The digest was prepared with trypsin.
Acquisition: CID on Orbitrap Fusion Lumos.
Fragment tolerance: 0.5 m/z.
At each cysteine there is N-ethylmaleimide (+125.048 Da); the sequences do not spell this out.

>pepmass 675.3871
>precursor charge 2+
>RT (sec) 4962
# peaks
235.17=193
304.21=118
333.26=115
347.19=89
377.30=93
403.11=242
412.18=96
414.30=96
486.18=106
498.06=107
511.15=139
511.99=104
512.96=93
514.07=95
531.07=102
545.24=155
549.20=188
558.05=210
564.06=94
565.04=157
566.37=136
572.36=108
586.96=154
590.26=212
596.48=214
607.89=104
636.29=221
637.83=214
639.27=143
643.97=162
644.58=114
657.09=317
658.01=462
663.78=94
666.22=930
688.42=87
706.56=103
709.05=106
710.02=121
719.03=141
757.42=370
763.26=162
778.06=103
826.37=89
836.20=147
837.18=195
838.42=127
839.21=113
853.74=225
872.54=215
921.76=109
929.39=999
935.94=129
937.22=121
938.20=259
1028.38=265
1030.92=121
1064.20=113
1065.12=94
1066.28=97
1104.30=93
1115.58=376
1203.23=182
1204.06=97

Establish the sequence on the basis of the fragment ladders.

The 2+ precursor ion, m/z 675.3871, has neutral mass 1348.760 Da.

y ladder, starting at 19.018 for water plus a proton, read from the C-terminus:
y 347.19: +328.17 = a gap (residues unknown)
y 545.24: +198.05 = maybe P + T, or V + V; order not shown
y 658.01: +112.77 = L/I
y 757.42: +99.41 = V
y 872.54: +115.12 = D
y 929.39: +56.85 = G
y 1028.38: +98.99 = V
y 1115.58: +87.20 = S
MH+ - last y ion: 234.19 = maybe A + Y, or F + S, or H + P, or M(+15.99) + S; order not shown

Combined: [gap 234.19]SVGDVL[gap 198.05][gap 328.17]. These steps give only the mass of each gap. Each L may be isoleucine.

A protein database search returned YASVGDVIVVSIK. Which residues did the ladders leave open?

Gap 234.19 -> YA (234.100)
Gap 198.05 -> VV (198.137)
Gap 328.17 -> SIK (328.211)
Peptide mass: 1348.760 Da (calculated).

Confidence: secure
Matched peaks:
* 347.19 = y3
* 545.24 = y5
* 658.01 = y6
* 757.42 = y7
* 872.54 = y8
* 929.39 = y9
* 1028.38 = y10
* 1115.58 = y11
* 235.17 = b2
* 403.11 = b4-18
* 666.22 = prec-18^2